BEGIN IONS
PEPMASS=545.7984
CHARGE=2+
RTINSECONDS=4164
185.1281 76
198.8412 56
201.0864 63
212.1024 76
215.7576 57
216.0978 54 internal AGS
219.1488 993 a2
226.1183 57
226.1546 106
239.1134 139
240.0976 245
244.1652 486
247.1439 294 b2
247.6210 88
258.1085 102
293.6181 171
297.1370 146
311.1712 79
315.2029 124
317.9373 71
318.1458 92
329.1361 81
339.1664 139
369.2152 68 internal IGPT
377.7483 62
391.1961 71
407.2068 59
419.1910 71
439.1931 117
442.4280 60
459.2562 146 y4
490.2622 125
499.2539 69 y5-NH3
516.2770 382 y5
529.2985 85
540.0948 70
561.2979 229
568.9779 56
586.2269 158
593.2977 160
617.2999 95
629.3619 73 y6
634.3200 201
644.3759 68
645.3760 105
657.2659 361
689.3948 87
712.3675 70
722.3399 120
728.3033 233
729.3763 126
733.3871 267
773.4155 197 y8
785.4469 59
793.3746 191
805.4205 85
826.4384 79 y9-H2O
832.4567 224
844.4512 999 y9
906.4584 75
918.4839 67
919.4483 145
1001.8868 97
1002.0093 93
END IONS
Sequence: FVAGSIGPTNK (prob. 99%)
Mods: none
Chemical formula: C49H79N13O15
Calculated monoisotopic mass: 1089.5819 Da
Precursor neutral mass: 1089.582 Da
Residues the ladder does not order: F1-V2, G4-S5, P8-K11
Likely interfering peptide: THEAM[+15.9949]AALAETM[+15.9949]TPK, 3+, precursor 545.26. Ions: 239.1134 b2, 244.1652 y2, 439.1931 b4, 586.2269 b5, 593.2977 y5, 657.2659 b6, 722.3399 y6, 728.3033 b7, 793.3746 y7, 906.4584 y8

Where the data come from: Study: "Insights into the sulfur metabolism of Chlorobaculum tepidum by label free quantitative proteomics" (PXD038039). Sample origin: Chlorobaculum tepidum TLS. Experimental condition: material: whole cell lysate; time: 40 hours post incubation. The proteins were cleaved with trypsin. Fragmentation | HCD.